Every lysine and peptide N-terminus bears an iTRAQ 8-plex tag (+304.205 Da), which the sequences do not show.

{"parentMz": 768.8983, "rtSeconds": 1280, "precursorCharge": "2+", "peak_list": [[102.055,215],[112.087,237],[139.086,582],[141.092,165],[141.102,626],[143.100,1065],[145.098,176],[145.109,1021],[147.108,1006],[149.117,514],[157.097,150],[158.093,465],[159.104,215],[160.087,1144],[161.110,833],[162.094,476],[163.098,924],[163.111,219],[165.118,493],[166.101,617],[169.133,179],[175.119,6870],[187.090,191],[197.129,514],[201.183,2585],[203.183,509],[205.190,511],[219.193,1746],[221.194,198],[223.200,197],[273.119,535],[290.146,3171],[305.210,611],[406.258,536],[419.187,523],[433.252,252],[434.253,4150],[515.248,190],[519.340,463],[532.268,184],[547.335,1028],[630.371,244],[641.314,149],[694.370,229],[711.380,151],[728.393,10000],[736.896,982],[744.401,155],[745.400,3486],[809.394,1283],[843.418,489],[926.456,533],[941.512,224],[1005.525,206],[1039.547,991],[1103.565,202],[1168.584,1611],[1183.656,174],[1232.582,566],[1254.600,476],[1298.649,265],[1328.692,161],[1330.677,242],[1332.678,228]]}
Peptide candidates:
#1 ELM[+15.9949]DPVIEDR (prob. 0.99)
Mods: oxidation on M3 | Chemical formula: C58[13C]7H109N16[15N]O23S | Calculated mass: 1535.7808 Da | Explained intensity: 63% | Backbone bonds with an ion: 8 of 9 | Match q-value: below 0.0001 | Protein's organism: Acanthochromis polyacanthus
Ion assignments: 102.055 [immonium E]; 112.087 [immonium R-NH3]; 158.093 [y1-NH3]; 169.133 [internal-PV-CO]; 175.119 [y1]; 197.129 [internal-PV]; 273.119 [y2-NH3]; 290.146 [y2]; 305.210 [cleaved tag]; 406.258 [a1]; 419.187 [y3]; 434.253 [b1]; 515.248 [y4-NH3]; 519.340 [a2]; 532.268 [y4]; 547.335 [b2]; 630.371 [b3-CH4SO]; 694.370 [b3]; 711.380 [y6-NH3]; 728.393 [y6]; 736.896 [precursor-CH4SO++]; 745.400 [b4-CH4SO]; 809.394 [b4]; 843.418 [y7]; 926.456 [y8-CH4SO]; 1005.525 [b6]

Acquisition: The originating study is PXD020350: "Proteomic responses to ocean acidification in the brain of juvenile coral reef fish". The sample material stems from Acanthochromis polyacanthus. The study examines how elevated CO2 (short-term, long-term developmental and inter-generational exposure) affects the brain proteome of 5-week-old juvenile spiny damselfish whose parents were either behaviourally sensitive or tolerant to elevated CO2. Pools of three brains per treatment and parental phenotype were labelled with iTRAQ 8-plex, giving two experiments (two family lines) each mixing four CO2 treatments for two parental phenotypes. Recorded for this sample: material: whole brain; time: juvenile, 5 weeks old; extract: protein, tryptic peptides, SCX fractionated; mixed channels: control and elevated CO2 (short-term, long-term, inter-generational) for sensitive and tolerant parental phenotypes. Proteins were cut into peptides with trypsin. Data were collected on Q Exactive HF.